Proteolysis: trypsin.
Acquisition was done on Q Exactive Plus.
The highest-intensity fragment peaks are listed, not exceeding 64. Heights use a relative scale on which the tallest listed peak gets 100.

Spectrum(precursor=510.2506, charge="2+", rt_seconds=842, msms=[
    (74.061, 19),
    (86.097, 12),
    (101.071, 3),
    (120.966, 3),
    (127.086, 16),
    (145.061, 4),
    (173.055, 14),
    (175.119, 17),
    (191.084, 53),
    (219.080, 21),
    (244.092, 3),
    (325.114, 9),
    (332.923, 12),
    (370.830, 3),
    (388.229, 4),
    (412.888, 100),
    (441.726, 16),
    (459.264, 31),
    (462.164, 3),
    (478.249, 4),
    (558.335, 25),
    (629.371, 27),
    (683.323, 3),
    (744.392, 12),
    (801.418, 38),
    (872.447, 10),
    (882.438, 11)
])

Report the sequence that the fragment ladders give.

Precursor record: m/z 510.2506 | charge 2+ | neutral mass 1018.487 Da.

We read the y series from the C-terminus, starting from water plus a proton (19.018):
y1 175.119: +156.101 = R
y3 388.229: +213.110 = a gap that fits G + R, or N + V (order open)
y4 459.264: +71.035 = A
y5 558.335: +99.071 = V
y6 629.371: +71.036 = A
y7 744.392: +115.021 = D
y8 801.418: +57.026 = G
Delta (MH+ - last y): 218.08 = a gap that fits A + M(+15.99), or M + S (order open)

The b series goes from the N-terminus, and its starting value is a proton (1.007):
b2 219.080: +218.073 = a gap that fits A + M(+15.99), or M + S (order open)
b? 462.164: +243.084 = a gap that fits D + Q, or E + N, or G + W (order open)

So far the sequence reads <218.073>GDAVA<213.110>R, with masses in place of the unread parts.

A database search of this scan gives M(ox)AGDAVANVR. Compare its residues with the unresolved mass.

The gap of 218.073 is M(ox)A, calculated 218.073.
The gap of 213.110 is NV, calculated 213.111.
The peptide's calculated mass is 1018.487 Da.

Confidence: firm, 99%
Marked peaks: 145.061: internal-GD-CO; 173.055: internal-GD; 175.119: y1; 191.084: a2; 219.080: b2; 244.092: internal-AGD; 388.229: y3; 459.264: y4; 462.164: b5; 478.249: p-CH4SO^2+; 558.335: y5; 629.371: y6; 744.392: y7; 801.418: y8